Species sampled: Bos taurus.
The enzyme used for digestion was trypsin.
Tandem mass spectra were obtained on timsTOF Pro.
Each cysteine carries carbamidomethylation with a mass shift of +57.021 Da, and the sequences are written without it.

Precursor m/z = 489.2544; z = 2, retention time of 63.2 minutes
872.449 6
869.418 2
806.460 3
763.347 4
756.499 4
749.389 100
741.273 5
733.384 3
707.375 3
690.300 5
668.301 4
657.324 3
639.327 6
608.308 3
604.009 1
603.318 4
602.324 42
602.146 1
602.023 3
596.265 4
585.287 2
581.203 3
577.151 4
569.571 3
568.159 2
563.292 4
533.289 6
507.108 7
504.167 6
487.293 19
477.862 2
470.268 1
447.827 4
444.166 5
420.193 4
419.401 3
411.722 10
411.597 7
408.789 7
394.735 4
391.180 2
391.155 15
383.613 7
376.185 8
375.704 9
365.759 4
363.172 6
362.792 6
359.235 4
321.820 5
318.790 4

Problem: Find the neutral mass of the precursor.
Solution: 976.494 Da, where the mass equals 2 times (m/z − 1.00728).

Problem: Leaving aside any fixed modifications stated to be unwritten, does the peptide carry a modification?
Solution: No modifications to list.

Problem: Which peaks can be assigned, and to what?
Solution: 359.235 -> y3, 487.293 -> y4, 602.324 -> y5, 749.389 -> y6, 376.185 -> b3, 470.268 -> y4-NH3, 585.287 -> y5-NH3, 391.155 -> internal-FDQ

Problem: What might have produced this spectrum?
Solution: DIFDQLAR
Confidence: 0.99
Alternatives: none found